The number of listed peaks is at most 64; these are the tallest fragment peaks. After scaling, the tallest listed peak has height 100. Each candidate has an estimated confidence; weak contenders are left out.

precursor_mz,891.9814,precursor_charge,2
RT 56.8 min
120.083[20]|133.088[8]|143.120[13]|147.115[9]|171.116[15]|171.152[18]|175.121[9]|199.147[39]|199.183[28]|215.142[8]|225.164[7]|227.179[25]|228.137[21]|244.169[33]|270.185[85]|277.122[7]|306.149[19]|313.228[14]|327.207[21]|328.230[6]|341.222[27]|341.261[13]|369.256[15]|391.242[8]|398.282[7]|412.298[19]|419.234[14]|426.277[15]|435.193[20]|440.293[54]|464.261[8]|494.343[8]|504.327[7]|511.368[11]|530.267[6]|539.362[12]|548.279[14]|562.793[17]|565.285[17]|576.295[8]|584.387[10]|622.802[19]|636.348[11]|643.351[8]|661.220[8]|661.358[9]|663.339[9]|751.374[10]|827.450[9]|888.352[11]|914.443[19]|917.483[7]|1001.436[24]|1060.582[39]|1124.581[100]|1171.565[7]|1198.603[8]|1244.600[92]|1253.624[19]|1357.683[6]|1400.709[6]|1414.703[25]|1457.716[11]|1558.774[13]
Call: VVAVGLPS[+27.9949]DSMDLNIPK
P(correct): 80%
Labelled peaks: 147.115 -> y(1); 171.152 -> a(2); 199.147 -> b(2); 228.137 -> int(AVG); 244.169 -> y(2); 270.185 -> b(3); 327.207 -> int(VAVG); 341.222 -> int(LNI); 341.261 -> a(4); 369.256 -> b(4); 398.282 -> a(5); 426.277 -> b(5); 511.368 -> a(6); 539.362 -> b(6); 584.387 -> y(5); 622.802 -> y(11)^2+; 661.220 -> int(PS[+27.9949]DSMD); 917.483 -> y(8); 1244.600 -> y(11); 1357.683 -> y(12); 1414.703 -> y(13)

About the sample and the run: Protease: trypsin. MS2 spectra: HCD, acquired on Q Exactive HF-X.